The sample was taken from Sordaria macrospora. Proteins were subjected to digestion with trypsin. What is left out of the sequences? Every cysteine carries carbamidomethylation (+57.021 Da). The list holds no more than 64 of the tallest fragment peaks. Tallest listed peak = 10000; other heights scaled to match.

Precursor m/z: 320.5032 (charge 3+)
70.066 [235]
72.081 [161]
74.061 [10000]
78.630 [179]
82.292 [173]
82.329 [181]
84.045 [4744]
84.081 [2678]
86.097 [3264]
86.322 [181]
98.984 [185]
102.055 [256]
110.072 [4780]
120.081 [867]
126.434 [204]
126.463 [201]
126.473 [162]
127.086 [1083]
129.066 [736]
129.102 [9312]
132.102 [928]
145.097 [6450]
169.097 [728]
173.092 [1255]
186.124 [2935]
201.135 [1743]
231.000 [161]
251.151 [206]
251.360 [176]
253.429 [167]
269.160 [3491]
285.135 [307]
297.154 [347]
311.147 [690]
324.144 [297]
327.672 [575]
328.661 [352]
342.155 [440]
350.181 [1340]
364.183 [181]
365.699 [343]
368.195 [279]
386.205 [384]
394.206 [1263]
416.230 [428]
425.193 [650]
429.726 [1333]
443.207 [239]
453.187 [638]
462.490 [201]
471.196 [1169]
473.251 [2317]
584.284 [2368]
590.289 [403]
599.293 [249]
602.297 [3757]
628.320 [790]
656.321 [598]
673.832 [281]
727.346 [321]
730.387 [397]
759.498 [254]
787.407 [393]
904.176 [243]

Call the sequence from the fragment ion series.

Since the precursor at m/z 320.5032 has charge 3+, its neutral mass is 958.488 Da.

y series, read from the C-terminus, beginning at water plus a proton (19.018):
y1 132.102: +113.084 = L/I
y2 269.160: +137.058 = H
y3 416.230: +147.070 = F
y4 473.251: +57.021 = G
y5 602.297: +129.046 = E
y6 730.387: +128.090 = K
y7 787.407: +57.020 = G
From the end of the y ladder to the whole peptide (MH+): 172.09 = a mass that would fit A + T

Reading, N- to C-terminus: {172.09}GKEGFHL (unresolved stretches are given as masses). Mass does not tell L from I, so L stands for either.

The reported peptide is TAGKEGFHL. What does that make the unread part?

172.09 Da is TA, whose residues add up to 172.085.
Total: 958.487 Da calculated, 958.488 Da from the precursor.

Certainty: 99%
Fragment assignments: a1 at 74.061; a2 at 145.097; immonium H at 110.072; immonium E-H2O at 84.045; y5 at 602.297; y2 at 269.160; immonium L/I at 86.097; GK internal at 186.124; immonium K-NH3 at 84.081; y5-H2O at 584.284; y4 at 473.251; y8²⁺ at 429.726; y7²⁺ at 394.206; b2 at 173.092; EGFH internal at 471.196; y1 at 132.102; immonium F at 120.081; AG internal at 129.066; GFH internal at 342.155; y3 at 416.230; y6 at 730.387; y7 at 787.407; AGKE internal at 386.205; y6²⁺ at 365.699; FH internal at 285.135; immonium E at 102.055; y2-H2O at 251.151